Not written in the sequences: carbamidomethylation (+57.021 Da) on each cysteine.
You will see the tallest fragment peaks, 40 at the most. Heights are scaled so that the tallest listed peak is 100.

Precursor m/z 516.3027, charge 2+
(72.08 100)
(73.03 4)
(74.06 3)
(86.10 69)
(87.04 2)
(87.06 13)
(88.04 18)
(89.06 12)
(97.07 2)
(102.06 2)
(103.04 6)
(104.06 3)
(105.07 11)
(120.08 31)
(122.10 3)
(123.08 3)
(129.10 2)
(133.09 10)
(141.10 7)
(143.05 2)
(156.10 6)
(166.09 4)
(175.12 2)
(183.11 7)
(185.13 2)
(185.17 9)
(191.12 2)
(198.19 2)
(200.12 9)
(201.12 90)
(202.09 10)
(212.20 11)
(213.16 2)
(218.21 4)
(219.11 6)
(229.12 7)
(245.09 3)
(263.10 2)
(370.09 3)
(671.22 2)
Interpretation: not identified
Precursor neutral mass: 1030.591 Da

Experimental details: Organism(s): Homo sapiens. Recorded for this sample: material: pottery residue (ceramic sherd powder); setting: archaeological site, Early Bronze Age ritual enclosure; time: Early Bronze Age (third millennium BCE); extract: sequential acidic and alkaline SDS extraction, pooled. Cleaved with trypsin. Measurements were performed with Q Exactive Plus as the instrument. These are deconvoluted peaks, so an ion of higher charge, the precursor included, can appear at its 1+ m/z.